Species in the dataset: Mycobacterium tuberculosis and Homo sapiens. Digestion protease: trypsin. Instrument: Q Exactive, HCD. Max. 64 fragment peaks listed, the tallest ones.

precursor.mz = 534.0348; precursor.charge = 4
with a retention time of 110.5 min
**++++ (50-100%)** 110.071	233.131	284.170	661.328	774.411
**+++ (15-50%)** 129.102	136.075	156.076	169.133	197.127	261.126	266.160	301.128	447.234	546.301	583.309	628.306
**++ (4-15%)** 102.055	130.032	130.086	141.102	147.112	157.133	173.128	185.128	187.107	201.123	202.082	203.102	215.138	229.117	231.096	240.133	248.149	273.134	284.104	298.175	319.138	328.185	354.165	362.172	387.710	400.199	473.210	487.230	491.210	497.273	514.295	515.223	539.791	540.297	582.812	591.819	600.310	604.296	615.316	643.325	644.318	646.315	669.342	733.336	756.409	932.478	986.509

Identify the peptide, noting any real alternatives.
M[Oxidation]LTELEKALNSIIDVYHK, 99%

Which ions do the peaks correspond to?
110.07  immonium H
661.33  y5
233.13  a2
774.41  y6
284.17  y2
266.16  y2-H2O
261.13  b2
546.30  y4
301.13  int. YH
447.23  y3
129.10  y1-H2O
197.13  b2-CH4SO
136.08  immonium Y
231.10  int. TE
515.22  int. DVYH
756.41  y6-H2O
669.34  b6-CH4SO
273.13  int. YH-CO
643.33  y5-H2O
147.11  y1
173.13  int. SI-CO
362.17  b3
157.13  int. AL-CO
540.30  b5-CH4SO
203.10  int. TE-CO
229.12  int. ID
400.20  int. VYH
215.14  int. LT
328.19  int. IDV
473.21  b4-H2O
733.34  b6
185.13  int. AL
497.27  y17++++
932.48  b8
202.08  int. NS
491.21  b4
130.09  y1-NH3
604.30  b5
102.06  immonium E
298.18  b3-CH4SO
387.71  y6++
201.12  int. SI